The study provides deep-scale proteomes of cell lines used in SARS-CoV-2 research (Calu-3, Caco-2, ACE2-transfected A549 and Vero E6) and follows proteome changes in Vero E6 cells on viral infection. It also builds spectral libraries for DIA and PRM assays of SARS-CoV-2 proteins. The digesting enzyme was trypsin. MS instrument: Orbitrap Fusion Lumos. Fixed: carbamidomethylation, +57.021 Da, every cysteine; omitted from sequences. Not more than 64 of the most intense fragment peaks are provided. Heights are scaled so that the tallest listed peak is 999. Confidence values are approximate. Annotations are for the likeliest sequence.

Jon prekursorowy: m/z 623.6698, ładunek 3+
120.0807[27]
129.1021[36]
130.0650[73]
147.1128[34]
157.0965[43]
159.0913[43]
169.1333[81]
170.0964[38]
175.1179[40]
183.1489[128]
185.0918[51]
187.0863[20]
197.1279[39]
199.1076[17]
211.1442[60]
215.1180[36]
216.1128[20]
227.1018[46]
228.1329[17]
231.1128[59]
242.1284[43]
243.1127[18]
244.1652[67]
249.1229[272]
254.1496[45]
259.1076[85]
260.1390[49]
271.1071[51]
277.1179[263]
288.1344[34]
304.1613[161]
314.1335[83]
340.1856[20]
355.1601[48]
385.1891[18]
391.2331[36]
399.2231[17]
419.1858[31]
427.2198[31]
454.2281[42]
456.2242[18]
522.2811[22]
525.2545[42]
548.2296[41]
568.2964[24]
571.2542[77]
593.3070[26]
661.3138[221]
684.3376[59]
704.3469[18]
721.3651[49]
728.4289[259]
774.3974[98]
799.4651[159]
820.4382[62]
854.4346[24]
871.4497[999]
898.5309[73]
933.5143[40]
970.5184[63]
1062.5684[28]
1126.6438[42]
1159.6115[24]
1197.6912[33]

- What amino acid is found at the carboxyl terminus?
  Lysine, written K.

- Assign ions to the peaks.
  {"y1 +K": 147.1128, "y6": 728.4289, "y7 +A": 799.4651, "y8 +V": 898.5309, "y10 +DL": 1126.6438, "y11 +A": 1197.6912, "b2 +WT": 288.1344, "b3 +P": 385.1891, "y1-H2O": 129.1021, "y7-H2O^2+": 391.2331, "a2": 260.1390, "Imm-W": 159.0913}

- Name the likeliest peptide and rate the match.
  WTPVGMADLVAPEQVKK (0.99)

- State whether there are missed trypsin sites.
  Number missed: 1, directly after K16.

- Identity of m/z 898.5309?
  Ion y8 is the peak at m/z 898.5309: the last 8 residues (VAPEQVKK), charge 1+.

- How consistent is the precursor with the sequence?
  Calculated m/z 623.6695 implies an error of +0.5 ppm.

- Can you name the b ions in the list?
  b2 and b3.